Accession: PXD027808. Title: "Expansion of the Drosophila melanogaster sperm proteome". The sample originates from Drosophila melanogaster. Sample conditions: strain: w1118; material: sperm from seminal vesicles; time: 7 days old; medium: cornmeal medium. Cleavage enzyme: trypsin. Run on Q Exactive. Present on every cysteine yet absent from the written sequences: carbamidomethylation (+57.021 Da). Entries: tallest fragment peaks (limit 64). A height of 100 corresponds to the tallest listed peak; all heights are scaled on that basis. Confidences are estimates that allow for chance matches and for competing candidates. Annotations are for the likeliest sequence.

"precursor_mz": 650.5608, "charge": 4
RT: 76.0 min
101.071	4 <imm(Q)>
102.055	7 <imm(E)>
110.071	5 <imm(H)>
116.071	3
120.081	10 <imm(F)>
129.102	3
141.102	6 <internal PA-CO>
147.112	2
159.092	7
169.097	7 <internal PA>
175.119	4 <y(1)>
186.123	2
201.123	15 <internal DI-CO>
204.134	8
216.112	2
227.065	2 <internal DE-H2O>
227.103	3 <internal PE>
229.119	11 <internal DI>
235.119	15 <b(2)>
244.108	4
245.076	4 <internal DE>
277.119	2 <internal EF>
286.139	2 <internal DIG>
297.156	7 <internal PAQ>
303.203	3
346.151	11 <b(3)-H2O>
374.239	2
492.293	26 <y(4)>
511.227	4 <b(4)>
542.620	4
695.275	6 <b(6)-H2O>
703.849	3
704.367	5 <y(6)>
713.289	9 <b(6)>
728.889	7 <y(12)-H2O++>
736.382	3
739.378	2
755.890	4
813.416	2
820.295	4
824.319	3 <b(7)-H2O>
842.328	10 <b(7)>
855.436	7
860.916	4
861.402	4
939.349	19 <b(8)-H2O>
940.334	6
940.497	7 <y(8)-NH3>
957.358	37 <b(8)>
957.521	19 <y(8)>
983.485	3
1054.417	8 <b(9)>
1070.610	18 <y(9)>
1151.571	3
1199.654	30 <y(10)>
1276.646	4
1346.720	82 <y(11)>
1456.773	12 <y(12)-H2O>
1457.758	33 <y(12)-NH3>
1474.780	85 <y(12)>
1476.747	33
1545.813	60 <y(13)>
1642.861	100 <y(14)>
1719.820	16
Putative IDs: {"HPEFSDEDPAQFELPRPDIGFR": "very strong, 99%"}
Mods: none | Theoretical neutral mass: 2598.2139 Da | Matched intensity: 83% | Backbone bonds with an ion: 14 of 21 | Organism: Drosophila melanogaster | Precursor neutral mass: 2598.214 Da | Order not fixed by the main ion series: H1-P2, E3-F4, S5-D6, P15-R16, P17-D18, I19-F21